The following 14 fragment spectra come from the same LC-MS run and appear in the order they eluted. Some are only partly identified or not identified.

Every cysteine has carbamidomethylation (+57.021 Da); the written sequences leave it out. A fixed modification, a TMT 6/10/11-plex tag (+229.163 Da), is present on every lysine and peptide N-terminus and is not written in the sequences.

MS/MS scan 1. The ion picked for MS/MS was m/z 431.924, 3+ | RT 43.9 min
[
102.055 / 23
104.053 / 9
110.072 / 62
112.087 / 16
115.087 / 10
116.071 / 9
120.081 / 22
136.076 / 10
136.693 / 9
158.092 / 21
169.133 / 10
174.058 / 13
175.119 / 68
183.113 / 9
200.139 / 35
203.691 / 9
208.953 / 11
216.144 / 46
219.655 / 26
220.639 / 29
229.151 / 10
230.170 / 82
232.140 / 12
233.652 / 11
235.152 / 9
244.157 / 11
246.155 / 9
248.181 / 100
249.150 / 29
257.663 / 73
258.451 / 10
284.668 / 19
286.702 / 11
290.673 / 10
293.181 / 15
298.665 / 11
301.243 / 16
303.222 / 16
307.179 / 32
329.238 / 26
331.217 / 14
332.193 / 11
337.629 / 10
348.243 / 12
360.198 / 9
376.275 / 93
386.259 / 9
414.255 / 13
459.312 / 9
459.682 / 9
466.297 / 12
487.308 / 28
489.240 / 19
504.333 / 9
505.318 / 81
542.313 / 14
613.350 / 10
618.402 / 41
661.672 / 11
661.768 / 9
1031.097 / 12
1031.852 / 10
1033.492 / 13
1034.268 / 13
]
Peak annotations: no assignments
Candidate: not identified

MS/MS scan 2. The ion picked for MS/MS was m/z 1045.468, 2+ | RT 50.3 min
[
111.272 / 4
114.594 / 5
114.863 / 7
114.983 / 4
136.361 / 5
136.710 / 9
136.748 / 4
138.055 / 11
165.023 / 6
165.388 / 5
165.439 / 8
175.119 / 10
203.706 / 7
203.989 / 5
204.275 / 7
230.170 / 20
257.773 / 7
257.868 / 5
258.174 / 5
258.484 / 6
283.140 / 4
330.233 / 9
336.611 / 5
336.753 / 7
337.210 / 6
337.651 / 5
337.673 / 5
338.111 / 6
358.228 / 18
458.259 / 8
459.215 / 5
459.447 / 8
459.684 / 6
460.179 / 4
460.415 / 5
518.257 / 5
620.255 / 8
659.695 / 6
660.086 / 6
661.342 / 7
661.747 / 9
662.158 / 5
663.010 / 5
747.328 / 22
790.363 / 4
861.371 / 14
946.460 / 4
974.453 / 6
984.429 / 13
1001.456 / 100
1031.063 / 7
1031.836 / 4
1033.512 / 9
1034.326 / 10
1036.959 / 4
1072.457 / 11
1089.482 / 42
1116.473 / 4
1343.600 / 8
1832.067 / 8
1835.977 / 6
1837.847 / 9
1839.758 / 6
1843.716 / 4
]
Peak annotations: no assignments
Candidate: unknown

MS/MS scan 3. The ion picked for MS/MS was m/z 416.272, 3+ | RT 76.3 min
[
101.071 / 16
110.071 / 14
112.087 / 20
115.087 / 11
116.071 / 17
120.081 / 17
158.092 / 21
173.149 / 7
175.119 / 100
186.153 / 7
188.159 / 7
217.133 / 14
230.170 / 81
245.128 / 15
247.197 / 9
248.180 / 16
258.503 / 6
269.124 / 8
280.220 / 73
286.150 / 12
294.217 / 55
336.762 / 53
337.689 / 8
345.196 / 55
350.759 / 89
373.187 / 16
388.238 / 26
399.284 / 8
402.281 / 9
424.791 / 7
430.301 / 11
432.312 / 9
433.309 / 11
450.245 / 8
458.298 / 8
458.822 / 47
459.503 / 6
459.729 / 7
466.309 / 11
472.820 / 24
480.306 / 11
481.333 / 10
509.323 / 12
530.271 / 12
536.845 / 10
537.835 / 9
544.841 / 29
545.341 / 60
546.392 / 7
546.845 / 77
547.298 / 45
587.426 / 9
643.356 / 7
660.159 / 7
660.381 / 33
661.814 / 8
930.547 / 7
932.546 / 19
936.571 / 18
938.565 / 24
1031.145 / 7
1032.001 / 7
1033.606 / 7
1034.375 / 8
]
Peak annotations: no assignments
Candidate: not identified

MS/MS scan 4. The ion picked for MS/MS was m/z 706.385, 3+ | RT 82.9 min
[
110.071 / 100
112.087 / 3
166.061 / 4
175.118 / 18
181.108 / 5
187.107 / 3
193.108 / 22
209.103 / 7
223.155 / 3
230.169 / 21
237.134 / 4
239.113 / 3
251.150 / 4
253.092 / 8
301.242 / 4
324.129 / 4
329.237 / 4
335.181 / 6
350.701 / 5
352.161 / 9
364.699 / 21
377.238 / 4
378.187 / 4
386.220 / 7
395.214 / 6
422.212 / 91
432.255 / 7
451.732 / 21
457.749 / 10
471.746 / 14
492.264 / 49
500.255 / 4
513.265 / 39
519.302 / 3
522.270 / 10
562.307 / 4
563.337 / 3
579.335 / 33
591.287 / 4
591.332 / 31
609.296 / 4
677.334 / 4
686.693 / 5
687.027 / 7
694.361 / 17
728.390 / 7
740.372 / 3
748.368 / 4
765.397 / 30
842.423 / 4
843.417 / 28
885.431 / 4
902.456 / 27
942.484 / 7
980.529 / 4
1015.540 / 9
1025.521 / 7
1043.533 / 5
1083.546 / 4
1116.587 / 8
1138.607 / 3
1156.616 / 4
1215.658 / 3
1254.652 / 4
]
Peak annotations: no assignments
Candidate: not identified

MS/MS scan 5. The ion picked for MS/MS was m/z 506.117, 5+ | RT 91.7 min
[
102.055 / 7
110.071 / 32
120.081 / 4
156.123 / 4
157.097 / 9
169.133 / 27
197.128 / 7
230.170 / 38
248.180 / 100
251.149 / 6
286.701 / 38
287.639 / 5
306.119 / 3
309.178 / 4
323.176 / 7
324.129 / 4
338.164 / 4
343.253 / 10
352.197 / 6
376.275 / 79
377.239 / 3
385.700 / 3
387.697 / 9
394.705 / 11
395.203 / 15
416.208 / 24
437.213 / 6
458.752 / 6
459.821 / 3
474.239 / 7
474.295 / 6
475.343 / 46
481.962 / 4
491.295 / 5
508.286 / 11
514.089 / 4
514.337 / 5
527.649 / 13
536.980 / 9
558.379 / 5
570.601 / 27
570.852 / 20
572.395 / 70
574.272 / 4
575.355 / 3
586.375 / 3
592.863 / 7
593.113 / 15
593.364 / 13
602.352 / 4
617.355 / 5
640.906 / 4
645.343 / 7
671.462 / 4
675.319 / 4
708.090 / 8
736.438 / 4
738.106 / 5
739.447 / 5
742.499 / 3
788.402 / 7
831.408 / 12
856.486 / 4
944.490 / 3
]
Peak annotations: no assignments
Candidate: unknown

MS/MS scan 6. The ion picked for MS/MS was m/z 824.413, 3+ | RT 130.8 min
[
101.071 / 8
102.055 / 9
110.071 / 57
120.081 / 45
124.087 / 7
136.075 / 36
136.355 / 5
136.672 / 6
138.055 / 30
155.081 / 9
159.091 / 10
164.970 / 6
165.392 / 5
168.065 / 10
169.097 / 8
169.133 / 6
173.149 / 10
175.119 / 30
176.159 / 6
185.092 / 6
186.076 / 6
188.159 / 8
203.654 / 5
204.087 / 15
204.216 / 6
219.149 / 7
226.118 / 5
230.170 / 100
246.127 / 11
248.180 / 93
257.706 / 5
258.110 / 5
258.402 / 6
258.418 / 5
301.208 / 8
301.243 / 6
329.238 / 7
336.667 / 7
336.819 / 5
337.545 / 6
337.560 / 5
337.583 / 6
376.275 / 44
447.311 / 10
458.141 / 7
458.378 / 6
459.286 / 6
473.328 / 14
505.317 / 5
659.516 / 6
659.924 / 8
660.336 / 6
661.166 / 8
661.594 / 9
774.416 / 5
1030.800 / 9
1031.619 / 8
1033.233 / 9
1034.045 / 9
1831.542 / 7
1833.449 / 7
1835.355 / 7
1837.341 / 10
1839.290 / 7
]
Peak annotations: no assignments
Candidate: no confident match

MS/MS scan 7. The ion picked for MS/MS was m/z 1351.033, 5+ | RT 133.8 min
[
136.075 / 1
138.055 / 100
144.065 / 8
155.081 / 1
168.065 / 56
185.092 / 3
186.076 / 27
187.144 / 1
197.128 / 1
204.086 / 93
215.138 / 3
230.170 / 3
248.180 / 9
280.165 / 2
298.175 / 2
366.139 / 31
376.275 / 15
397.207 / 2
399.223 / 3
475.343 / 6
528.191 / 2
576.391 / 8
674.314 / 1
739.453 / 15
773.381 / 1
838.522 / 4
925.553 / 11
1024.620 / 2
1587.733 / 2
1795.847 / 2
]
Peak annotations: no assignments
Candidate: not identified

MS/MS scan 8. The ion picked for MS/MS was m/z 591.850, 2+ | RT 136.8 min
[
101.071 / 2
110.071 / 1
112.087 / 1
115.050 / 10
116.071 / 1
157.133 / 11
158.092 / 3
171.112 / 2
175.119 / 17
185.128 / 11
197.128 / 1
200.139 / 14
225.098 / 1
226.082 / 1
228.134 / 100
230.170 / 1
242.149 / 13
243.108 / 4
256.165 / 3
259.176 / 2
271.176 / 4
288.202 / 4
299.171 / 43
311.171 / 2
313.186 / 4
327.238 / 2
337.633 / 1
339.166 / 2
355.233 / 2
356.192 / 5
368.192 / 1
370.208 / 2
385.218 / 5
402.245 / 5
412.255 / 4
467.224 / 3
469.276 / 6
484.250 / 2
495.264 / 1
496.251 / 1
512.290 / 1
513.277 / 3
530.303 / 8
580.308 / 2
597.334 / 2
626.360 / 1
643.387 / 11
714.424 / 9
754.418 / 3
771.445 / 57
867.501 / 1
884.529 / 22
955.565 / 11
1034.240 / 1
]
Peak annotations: no assignments
Candidate: not identified

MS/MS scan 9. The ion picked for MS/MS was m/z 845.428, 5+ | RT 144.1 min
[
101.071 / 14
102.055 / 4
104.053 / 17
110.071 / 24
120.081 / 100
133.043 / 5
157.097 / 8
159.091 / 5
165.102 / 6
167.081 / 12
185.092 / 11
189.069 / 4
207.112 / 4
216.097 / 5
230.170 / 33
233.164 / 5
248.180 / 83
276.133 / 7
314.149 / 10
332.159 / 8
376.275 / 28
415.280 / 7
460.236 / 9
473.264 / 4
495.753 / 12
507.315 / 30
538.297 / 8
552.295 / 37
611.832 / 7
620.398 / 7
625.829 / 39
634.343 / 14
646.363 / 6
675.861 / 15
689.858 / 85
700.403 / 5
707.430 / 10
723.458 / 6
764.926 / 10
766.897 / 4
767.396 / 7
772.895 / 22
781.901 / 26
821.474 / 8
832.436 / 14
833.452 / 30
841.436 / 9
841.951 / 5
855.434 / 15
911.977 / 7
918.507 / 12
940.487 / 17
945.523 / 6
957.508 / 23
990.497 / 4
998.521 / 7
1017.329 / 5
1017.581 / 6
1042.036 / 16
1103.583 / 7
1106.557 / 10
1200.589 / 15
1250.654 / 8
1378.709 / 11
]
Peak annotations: no assignments
Candidate: no reliable match

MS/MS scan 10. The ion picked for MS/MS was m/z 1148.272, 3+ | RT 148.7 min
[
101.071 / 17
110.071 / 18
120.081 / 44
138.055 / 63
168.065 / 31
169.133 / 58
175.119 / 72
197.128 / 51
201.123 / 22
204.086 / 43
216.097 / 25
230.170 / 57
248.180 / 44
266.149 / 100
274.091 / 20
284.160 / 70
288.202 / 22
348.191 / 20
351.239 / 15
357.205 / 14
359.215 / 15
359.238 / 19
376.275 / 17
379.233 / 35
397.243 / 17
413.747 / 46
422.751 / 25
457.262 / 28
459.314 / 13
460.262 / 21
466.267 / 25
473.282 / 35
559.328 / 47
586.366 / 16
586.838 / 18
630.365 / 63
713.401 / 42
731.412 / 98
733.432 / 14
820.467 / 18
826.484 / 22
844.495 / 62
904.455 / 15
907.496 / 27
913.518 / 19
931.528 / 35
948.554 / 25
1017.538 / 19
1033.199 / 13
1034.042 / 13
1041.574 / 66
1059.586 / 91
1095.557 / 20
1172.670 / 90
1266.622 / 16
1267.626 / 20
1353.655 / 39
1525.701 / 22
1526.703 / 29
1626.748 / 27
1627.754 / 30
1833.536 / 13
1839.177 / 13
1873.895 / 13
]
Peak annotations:
  376.275 y1
  359.215 b1
  559.328 b3
  630.365 b4
  844.495 b6
  931.528 b7
  1059.586 b8
  826.484 b6-H2O
  913.518 b7-H2O
  1041.574 b8-H2O
  1266.622 b21-H2O++
  101.071 immonium Q
  230.170 tag ion
Candidate: EVTALTSQM[Oxidation]DM[Oxidation]LRAQVSALENKCK
Estimated confidence: 50%
Other contenders: EVTATLSQM[Oxidation]DM[Oxidation]LRAQVSALENKCK, 20%
The peaks leave doubt about the order of one residue pair.

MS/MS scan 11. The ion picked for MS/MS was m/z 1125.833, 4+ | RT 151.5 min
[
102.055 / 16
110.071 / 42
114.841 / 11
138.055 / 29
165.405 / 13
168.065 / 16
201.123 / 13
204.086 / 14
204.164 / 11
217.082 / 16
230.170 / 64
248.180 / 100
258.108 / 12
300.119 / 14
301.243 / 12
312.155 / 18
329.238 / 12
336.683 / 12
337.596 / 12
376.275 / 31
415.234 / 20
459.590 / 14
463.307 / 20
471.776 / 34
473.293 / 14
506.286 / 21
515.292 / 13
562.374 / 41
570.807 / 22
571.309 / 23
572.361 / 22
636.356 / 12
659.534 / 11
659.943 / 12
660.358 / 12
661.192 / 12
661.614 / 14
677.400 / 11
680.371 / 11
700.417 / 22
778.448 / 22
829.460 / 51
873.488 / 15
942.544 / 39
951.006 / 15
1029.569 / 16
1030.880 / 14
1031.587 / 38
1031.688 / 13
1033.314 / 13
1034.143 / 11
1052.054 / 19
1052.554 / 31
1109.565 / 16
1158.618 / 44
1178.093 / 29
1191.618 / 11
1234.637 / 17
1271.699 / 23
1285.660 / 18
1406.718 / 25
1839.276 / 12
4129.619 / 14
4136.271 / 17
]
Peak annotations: no assignments
Candidate: none found

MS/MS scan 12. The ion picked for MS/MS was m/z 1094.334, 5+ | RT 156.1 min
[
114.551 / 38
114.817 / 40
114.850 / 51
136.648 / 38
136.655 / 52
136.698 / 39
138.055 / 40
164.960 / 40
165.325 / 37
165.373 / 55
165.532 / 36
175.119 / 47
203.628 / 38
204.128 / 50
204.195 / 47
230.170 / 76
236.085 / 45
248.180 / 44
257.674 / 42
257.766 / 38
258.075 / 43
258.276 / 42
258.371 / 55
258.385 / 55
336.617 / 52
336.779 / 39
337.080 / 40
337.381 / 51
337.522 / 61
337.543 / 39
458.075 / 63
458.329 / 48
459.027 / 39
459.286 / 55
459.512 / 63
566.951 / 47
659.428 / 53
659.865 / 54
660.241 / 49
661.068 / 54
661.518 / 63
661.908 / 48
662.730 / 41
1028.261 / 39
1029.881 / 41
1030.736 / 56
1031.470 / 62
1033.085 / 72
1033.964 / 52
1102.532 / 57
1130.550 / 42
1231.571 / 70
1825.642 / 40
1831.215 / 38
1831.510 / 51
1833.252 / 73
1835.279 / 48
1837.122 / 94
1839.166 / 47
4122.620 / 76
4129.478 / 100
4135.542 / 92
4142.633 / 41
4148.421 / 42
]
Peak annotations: no assignments
Candidate: none found

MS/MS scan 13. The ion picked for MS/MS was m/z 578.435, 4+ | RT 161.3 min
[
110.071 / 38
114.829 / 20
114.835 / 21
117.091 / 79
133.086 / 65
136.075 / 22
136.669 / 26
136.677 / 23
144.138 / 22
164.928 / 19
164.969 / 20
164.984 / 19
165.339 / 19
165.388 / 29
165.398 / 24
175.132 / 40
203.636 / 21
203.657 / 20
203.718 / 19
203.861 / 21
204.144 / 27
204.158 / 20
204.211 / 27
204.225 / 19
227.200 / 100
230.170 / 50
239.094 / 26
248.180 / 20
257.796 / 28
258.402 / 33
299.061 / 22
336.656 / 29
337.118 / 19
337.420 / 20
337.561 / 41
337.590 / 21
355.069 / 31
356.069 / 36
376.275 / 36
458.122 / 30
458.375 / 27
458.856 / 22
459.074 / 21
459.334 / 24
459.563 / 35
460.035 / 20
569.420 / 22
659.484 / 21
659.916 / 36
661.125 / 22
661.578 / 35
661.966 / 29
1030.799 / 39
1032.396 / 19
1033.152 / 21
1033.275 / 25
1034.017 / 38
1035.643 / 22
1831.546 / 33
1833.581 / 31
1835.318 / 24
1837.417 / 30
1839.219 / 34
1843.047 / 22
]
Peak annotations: no assignments
Candidate: unassigned

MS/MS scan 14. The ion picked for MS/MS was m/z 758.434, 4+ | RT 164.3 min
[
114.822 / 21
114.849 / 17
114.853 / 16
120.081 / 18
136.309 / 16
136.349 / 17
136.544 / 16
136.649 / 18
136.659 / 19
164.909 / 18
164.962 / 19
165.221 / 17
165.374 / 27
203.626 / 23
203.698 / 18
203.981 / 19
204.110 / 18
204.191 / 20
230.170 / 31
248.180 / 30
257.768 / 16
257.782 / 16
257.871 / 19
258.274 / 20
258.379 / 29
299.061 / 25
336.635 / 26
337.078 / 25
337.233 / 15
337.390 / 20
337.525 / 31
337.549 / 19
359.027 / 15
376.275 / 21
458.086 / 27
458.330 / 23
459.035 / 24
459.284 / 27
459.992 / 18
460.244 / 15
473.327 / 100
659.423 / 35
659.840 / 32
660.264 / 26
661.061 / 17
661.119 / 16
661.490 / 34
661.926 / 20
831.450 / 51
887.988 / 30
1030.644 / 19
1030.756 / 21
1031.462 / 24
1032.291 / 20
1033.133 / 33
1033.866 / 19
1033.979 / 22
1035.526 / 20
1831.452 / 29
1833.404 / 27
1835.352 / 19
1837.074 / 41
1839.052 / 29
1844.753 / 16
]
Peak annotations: no assignments
Candidate: no peptide assigned

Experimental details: The sample comes from Mus musculus. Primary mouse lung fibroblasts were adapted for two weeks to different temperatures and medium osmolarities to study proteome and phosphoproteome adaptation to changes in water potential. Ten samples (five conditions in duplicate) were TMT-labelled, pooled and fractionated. Conditions of this sample: material: primary lung fibroblasts; tmt channels: control, hypoosmotic, hyperosmotic, low temperature, high temperature (duplicates) mixed in one run. Proteolytic enzyme: trypsin. Acquisition: HCD on Q Exactive.